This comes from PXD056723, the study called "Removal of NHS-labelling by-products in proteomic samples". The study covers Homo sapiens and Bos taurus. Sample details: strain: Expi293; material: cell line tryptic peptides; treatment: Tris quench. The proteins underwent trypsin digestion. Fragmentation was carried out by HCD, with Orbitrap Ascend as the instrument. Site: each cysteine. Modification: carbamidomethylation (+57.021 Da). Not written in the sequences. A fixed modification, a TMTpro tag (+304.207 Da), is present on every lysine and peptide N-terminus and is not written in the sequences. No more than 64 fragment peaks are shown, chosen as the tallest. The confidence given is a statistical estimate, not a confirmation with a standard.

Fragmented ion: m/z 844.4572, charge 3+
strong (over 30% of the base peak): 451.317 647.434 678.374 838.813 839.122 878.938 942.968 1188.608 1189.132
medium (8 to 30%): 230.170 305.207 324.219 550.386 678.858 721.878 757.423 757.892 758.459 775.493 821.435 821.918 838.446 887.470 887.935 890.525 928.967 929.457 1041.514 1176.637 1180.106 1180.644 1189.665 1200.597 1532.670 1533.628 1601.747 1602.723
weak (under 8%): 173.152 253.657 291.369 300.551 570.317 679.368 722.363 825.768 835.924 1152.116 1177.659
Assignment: EKGSETDSAQDQPVK
Match confidence: 99%
Error: -7.8 ppm
Matched intensity: 45%
Measured neutral mass: 2530.350 Da
Order taken from the database: E1-E5, T6-D7, A9-Q10
Marked peaks: 647.43 -> y3+, 942.97 -> b12++, 878.94 -> b11++, 678.37 -> b7++, 451.32 -> y1+, 821.44 -> b10++, 775.49 -> y4+, 838.45 -> prec-H2O+++, 758.46 -> y4-NH3+, 890.53 -> y5+, 1176.64 -> y8+, 721.88 -> b8++, 550.39 -> y2+, 324.22 -> y3++, 570.32 -> b5++